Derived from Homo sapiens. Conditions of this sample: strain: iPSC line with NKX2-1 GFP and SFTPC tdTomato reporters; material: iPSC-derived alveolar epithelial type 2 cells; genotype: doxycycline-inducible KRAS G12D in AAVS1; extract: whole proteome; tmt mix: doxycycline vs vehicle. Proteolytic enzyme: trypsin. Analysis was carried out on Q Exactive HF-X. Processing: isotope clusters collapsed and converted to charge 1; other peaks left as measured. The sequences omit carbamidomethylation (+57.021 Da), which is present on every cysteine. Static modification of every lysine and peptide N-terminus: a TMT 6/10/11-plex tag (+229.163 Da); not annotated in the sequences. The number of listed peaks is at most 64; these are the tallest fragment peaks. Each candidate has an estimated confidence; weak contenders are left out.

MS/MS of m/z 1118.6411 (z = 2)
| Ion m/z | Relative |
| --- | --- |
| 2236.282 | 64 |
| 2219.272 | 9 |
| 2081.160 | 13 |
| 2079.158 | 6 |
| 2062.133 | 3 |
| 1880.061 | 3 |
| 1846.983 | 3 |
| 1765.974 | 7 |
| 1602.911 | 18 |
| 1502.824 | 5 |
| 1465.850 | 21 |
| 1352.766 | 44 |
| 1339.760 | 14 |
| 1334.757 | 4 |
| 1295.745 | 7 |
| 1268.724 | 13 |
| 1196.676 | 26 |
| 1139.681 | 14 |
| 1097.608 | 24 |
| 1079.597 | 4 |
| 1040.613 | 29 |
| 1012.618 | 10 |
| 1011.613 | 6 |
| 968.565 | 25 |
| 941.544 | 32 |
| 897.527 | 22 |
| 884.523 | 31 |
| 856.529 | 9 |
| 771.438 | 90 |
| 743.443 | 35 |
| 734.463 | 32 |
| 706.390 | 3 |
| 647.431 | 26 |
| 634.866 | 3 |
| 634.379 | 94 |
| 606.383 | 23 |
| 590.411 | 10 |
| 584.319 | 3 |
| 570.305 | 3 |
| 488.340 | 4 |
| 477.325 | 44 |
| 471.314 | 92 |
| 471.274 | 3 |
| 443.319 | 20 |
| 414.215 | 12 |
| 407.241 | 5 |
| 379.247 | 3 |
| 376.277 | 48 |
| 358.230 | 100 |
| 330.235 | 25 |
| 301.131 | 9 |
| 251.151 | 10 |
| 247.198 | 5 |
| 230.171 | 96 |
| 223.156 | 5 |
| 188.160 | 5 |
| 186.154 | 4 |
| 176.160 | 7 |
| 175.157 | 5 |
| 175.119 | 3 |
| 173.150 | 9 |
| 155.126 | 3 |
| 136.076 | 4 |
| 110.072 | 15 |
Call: QLYHLGVVEAYSGLTK (0.99)
Elemental formula: C98[13C]8H168N22[15N]2O28; Monoisotopic mass: 2235.2669 Da; Intensity explained: 92%; Cleavages seen: 15 of 15; Organism: Homo sapiens
Explained peaks:
y1 +K: 376.277
y2 +T: 477.325
y3 +L: 590.411
y4 +G: 647.431
y5 +S: 734.463
y6 +Y: 897.527
y7 +A: 968.565
y8 +E: 1097.608
y9 +V: 1196.676
y10 +V: 1295.745
y11 +G: 1352.766
y12 +L: 1465.850
y13 +H: 1602.911
y14 +Y: 1765.974
b1 +Q: 358.230
b2 +L: 471.314
b3 +Y: 634.379
b4 +H: 771.438
b5 +L: 884.523
b6 +G: 941.544
b7 +V: 1040.613
b8 +V: 1139.681
b9 +E: 1268.724
b9^2+: 634.866
b10 +A: 1339.760
b11 +Y: 1502.824
y8-18: 1079.597
y11-18: 1334.757
a1: 330.235
a2: 443.319
a3: 606.383
a4: 743.443
a5: 856.529
a7: 1012.618
precursor: 2236.282
internal HL-28: 223.156
internal HL: 251.151
internal YH: 301.131
internal HLGV: 407.241
internal LYH: 414.215
immonium H: 110.072
immonium Y: 136.076
whole tag: 230.171